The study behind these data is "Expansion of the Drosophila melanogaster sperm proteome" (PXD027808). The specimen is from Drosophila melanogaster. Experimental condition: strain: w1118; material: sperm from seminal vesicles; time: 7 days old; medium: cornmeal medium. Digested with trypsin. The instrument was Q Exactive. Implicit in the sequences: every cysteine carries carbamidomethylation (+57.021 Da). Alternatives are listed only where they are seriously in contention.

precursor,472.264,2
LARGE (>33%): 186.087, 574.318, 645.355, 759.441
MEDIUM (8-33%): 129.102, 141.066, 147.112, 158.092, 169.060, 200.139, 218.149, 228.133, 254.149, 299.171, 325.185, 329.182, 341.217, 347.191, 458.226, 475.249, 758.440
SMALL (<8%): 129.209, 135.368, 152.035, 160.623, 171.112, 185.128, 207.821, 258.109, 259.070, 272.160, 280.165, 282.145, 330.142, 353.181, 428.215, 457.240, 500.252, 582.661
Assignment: ANLAVQEAK
Estimated probability: 99%
Elemental formula: C40H70N12O14
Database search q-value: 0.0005
Protein: Male fertility factor kl3 (kl-3, A8Y5B7)
Location: 3391-3399
Measured neutral mass: 942.513 Da
Order not fixed by the main ion series: A1-N2
Peak annotations: [(186.087, "b(2)"), (645.355, "y(6)"), (574.318, "y(5)"), (299.171, "b(3)"), (169.060, "b(2)-NH3"), (758.440, "y(7)"), (475.249, "y(4)"), (347.191, "y(3)"), (200.139, "y(2)-H2O"), (458.226, "y(4)-NH3"), (218.149, "y(2)"), (228.133, "int. NL"), (129.102, "y(1)-H2O"), (329.182, "y(3)-H2O"), (147.112, "y(1)"), (158.092, "a(2)"), (353.181, "b(4)-NH3"), (428.215, "int. AVQE"), (282.145, "b(3)-NH3"), (185.128, "int. LA"), (258.109, "int. QE"), (457.240, "y(4)-H2O"), (171.112, "int. AV")]